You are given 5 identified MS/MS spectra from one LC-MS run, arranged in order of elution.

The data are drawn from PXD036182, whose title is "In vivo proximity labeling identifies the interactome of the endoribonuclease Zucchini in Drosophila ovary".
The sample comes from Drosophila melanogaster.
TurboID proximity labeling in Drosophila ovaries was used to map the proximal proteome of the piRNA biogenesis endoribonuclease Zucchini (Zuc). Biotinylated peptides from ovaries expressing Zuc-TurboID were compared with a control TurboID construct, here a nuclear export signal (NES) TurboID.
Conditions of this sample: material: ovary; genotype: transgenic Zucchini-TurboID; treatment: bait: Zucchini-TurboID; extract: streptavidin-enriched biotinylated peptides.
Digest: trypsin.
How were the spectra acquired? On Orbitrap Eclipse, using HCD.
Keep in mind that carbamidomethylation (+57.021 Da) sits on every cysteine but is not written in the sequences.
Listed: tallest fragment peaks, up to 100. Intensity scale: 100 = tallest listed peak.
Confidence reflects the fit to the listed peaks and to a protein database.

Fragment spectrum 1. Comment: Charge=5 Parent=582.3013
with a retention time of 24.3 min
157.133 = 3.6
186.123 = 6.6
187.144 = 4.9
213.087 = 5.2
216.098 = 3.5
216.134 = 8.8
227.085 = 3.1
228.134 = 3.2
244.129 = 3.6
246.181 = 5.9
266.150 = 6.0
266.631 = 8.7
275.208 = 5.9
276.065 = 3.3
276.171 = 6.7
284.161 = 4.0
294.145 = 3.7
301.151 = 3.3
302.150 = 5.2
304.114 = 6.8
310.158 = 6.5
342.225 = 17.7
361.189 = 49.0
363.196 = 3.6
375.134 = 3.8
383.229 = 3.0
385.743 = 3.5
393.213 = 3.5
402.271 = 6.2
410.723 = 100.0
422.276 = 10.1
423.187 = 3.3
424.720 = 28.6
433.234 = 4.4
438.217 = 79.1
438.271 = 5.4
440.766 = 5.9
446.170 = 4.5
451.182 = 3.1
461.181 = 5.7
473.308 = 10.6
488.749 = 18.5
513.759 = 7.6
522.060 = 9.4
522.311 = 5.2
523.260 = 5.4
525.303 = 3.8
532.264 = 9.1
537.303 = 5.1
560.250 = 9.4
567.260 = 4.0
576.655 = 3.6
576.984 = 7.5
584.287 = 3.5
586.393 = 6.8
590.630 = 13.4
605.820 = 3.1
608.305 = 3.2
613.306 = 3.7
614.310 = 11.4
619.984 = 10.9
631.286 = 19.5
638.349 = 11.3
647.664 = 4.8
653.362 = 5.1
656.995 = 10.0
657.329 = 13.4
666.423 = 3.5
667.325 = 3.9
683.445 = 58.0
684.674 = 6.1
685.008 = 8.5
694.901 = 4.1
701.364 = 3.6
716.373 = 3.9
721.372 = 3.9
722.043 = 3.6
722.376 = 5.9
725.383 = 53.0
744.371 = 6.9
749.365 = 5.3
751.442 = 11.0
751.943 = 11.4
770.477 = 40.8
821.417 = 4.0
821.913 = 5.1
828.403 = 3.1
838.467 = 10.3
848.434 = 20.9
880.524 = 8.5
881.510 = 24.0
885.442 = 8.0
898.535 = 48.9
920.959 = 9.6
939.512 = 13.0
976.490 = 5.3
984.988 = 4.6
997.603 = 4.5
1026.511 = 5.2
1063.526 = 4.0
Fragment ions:
mz,ion
186.123,b2
275.208,y2
301.151,b3
304.114,internal STD
363.196,y6^2
375.134,internal DCV
422.276,y3
446.170,internal DCVA
451.182,internal STDF
461.181,b4
537.303,y4
560.250,b5
590.630,b16^3
614.310,b17^3
631.286,b6
638.349,y5
656.995,b18^3
657.329,b18^3+i
716.373,a7
722.043,y19^3
722.376,y19^3+i
725.383,y6
744.371,b7
821.417,b15^2
821.913,b15^2+i
838.467,y7
885.442,b16^2
920.959,b17^2
939.512,y8
984.988,b18^2
1026.511,b19-H2O^2
ID: GKDCVAIATDHRFGIQAQTISTDFKK
Match confidence: 99%
Not ruled out: nothing close
Elemental formula: C126H203N37O40S

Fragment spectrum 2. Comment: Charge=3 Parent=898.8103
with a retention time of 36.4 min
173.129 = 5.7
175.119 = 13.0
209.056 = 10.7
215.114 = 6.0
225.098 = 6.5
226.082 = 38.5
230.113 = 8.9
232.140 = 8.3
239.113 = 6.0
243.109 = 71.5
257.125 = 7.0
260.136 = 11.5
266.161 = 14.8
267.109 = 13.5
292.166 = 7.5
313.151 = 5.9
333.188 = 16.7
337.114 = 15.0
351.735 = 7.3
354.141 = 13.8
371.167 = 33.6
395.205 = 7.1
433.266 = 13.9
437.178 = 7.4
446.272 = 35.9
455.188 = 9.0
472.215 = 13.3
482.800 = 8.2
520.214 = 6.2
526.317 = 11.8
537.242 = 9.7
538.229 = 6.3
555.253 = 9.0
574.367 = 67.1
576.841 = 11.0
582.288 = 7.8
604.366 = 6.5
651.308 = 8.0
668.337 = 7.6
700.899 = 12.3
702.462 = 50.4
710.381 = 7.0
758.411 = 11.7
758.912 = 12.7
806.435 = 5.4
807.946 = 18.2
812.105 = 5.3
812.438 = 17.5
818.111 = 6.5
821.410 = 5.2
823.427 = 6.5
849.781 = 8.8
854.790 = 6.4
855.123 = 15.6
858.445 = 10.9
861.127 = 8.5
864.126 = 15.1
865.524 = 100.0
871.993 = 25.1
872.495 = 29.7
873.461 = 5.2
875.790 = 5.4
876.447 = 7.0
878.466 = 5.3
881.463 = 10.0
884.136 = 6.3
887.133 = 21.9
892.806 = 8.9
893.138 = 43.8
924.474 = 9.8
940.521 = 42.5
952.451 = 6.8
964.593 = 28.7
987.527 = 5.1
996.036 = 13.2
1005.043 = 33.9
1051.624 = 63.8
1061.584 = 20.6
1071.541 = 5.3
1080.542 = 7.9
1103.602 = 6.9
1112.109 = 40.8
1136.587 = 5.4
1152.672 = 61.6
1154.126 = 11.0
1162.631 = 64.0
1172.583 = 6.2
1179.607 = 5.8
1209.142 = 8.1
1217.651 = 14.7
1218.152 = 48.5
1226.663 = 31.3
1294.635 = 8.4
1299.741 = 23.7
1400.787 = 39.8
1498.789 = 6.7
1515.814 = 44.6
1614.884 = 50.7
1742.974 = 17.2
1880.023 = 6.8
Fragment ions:
mz,ion
175.119,y1
215.114,a2
225.098,b2-H2O
226.082,b2-NH3
230.113,internal QT
232.140,y2
239.113,internal EH-CO
243.109,b2
257.125,internal QQ
266.161,internal HK
267.109,internal EH
292.166,internal YK
333.188,y3
351.735,y6^2
354.141,b3-NH3
371.167,b3
395.205,internal EHK
433.266,y7^2
446.272,y4
455.188,b4-NH3
472.215,b4
482.800,y8^2
526.317,y9^2
555.253,b5-H2O
574.367,y5
576.841,y10^2
668.337,b6-H2O
700.899,y12^2
702.462,y6
758.411,y13^2
758.912,y13^2+i
807.946,y14^2
818.111,y21^3
865.524,y7
871.993,y15^2
872.495,y15^2+i
892.806,parent-H2O^3
893.138,parent-NH3^3
940.521,y16^2
952.451,b8
964.593,y8
996.036,y17-H2O^2
1005.043,y17^2
1051.624,y9
1061.584,y18^2
1080.542,b9
1103.602,y19-NH3^2
1112.109,y19^2
1152.672,y10
1154.126,y20-NH3^2
1162.631,y20^2
1179.607,b10
1217.651,y21-H2O^2
1218.152,y21-NH3^2
1226.663,y21^2
1294.635,b11
1299.741,y11
1400.787,y12
1498.789,y13-NH3
1515.814,y13
1614.884,y14
1742.974,y15
1880.023,y16
ID: NQQTTIEHKVDTFTSVYKKLTGR
Match confidence: 99%
Not ruled out: nothing close
Elemental formula: C118H192N34O38

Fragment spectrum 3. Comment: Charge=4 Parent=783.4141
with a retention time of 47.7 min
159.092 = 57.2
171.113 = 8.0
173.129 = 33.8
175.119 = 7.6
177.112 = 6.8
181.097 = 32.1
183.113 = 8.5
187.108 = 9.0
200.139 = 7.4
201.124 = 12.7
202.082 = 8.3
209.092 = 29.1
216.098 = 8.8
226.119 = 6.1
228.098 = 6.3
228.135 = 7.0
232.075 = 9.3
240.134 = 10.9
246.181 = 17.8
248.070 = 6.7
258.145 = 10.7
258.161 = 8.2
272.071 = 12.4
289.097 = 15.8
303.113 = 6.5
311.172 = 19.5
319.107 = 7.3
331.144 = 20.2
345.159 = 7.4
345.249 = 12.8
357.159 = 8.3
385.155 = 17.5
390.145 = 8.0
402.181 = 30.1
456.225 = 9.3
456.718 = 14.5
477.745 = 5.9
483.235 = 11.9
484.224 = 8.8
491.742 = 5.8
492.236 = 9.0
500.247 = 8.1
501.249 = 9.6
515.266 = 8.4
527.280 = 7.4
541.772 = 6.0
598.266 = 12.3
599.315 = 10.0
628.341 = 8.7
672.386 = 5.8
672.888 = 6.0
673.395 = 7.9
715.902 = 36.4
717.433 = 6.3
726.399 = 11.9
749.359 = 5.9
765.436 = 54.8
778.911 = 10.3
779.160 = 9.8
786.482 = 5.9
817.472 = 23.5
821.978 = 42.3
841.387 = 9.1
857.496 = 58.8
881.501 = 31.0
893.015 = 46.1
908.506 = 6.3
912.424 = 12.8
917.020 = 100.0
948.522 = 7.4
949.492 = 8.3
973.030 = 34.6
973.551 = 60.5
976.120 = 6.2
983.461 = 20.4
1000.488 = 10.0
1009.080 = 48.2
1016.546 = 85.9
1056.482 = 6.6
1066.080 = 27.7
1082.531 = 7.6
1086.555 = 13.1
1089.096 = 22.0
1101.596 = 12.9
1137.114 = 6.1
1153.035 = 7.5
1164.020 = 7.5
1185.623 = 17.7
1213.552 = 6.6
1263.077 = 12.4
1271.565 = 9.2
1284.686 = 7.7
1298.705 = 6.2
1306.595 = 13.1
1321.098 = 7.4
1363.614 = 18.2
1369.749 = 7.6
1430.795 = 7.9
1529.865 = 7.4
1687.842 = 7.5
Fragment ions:
mz,ion
173.129,y3^2
183.113,internal SL-H2O
187.108,internal VS
201.124,internal SL
216.098,internal NT
232.075,internal CA
240.134,internal AVS-H2O
246.181,y2
248.070,internal SC
258.145,internal AVS
272.071,b2-NH3
289.097,b2
303.113,internal CAA
319.107,internal SCA
345.249,y3
385.155,b3-NH3
390.145,internal SCAA
402.181,b3
456.225,b8-H2O^2
456.718,b8-NH3^2
483.235,b4-H2O
484.224,b4-NH3
491.742,b9-H2O^2
492.236,b9-NH3^2
501.249,b4
541.772,b10-NH3^2
598.266,b5-H2O
672.386,y13^2
672.888,y13^2+i
715.902,y14^2
765.436,y15^2
778.911,parent-H2O^4
779.160,parent-NH3^4
821.978,y16^2
841.387,b7-NH3
857.496,y17^2
893.015,y18^2
912.424,b8-NH3
973.030,y19^2
983.461,b9-NH3
1000.488,b9
1016.546,y20^2
1066.080,y21^2
1082.531,b10-NH3
1101.596,y22^2
1137.114,y23^2
1185.623,y24-NH3^2
1430.795,y14
1529.865,y15
ID: QCIVDKNAAVSCAALVSSLRLANTAGDVVK
Match confidence: 99%
Not ruled out: nothing close
Elemental formula: C131H228N40O44S2
Apparently also in the isolation window: GLCAIAQAESLRYKLTGGLAVR, 3+, precursor 783.10. Ions: b2 171.113, y1 175.119, b3 331.144, b5 515.266, y7 673.395, y8 786.482

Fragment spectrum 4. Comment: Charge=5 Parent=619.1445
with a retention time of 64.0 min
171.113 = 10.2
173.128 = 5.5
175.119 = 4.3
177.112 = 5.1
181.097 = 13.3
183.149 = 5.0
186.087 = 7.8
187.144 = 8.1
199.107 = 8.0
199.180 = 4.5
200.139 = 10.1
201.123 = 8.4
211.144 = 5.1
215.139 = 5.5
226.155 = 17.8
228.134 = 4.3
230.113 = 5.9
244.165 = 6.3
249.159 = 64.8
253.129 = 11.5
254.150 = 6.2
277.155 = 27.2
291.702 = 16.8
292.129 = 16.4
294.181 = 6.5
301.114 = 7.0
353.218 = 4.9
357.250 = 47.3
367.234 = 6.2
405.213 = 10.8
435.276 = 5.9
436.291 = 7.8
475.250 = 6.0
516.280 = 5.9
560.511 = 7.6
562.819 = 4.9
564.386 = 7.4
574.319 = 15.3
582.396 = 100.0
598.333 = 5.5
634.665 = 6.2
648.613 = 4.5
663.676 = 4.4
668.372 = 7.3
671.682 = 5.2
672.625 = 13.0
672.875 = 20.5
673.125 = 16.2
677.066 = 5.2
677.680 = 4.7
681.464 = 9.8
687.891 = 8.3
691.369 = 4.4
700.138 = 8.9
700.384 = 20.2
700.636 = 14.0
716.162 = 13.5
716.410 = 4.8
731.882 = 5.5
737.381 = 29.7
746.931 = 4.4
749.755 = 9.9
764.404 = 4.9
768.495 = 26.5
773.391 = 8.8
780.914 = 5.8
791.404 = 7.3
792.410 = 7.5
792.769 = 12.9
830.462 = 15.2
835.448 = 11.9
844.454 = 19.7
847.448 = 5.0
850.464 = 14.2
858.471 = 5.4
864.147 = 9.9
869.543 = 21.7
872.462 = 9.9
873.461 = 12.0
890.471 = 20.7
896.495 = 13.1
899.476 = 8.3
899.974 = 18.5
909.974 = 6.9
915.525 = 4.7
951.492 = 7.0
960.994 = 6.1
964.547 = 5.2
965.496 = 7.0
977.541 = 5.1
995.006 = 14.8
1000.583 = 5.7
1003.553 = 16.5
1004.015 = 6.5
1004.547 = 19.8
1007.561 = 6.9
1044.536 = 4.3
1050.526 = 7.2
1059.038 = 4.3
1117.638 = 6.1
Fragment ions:
mz,ion
249.159,a2
277.155,b2
291.702,y5^2
357.250,y3
405.213,b3
435.276,y8^2
436.291,internal PKPL
582.396,y5
677.066,y19^3
681.464,y6
749.755,y21^3
768.495,y7
792.769,y22^3
830.462,y23^3
850.464,y16-NH3^2
858.471,b15^2
864.147,y24^3
869.543,y8
896.495,y25^3
915.525,y17^2
1000.583,y9
ID: LYQPTLESMAKLIRASTTSMTSVPKPLK
Match confidence: 99%
Not ruled out: nothing close
Elemental formula: C137H235N35O41S2

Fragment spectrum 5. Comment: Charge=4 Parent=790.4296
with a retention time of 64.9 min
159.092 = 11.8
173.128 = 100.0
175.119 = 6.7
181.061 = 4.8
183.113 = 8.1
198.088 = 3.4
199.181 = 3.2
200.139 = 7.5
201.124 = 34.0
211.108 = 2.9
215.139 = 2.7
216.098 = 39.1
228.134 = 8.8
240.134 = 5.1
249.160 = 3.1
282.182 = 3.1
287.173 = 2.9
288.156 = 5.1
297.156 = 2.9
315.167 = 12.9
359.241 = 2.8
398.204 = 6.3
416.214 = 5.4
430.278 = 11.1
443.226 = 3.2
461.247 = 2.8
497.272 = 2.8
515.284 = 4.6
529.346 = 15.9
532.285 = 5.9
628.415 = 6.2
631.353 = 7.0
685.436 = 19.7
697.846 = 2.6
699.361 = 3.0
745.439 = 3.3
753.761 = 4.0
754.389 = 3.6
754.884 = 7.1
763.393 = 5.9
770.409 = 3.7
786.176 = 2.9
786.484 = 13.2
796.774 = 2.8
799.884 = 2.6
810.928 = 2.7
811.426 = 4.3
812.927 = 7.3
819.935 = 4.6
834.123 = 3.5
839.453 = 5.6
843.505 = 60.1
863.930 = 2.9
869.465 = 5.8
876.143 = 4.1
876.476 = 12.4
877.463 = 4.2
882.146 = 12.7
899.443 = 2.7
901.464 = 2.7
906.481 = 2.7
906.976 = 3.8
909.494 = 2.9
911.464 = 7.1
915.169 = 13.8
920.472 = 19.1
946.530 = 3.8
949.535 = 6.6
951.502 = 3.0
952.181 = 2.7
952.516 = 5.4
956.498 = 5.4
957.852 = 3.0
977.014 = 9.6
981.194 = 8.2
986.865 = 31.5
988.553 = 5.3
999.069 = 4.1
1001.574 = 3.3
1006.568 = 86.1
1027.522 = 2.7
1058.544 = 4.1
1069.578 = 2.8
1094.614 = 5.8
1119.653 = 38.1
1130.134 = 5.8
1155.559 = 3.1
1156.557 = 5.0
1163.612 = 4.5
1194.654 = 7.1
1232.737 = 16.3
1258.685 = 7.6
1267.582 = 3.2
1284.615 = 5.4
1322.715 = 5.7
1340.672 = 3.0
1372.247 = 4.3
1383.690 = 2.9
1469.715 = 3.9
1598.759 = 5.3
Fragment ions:
mz,ion
159.092,imm. W
173.128,a2
175.119,y1
183.113,b2-H2O
198.088,internal SQ-H2O
200.139,internal QV-CO
201.124,b2
216.098,internal SQ
228.134,internal QV
288.156,b3
297.156,internal VSQ-H2O
315.167,internal VSQ
359.241,y3
398.204,b4-H2O
416.214,b4
430.278,y4
443.226,internal SQVQ
497.272,b5-H2O
515.284,b5
529.346,y5
628.415,y6
685.436,y7
745.439,y14^2
753.761,y20^3
786.176,parent-NH3^4
786.484,y8
796.774,y21^3
839.453,y22^3
843.505,y9
877.463,b23^3
882.146,y23^3
915.169,y24^3
986.865,y26^3
988.553,y10-H2O
1001.574,y18^2
1006.568,y10
1094.614,y19^2
1119.653,y11
1130.134,y20^2
1194.654,y21^2
1232.737,y12
1258.685,y22^2
1322.715,y23^2
1372.247,y24^2
ID: TVSQVQQEAWQRVEEKLIYGTGVVAALR
Match confidence: 99%
Not ruled out: nothing close
Elemental formula: C140H228N40O43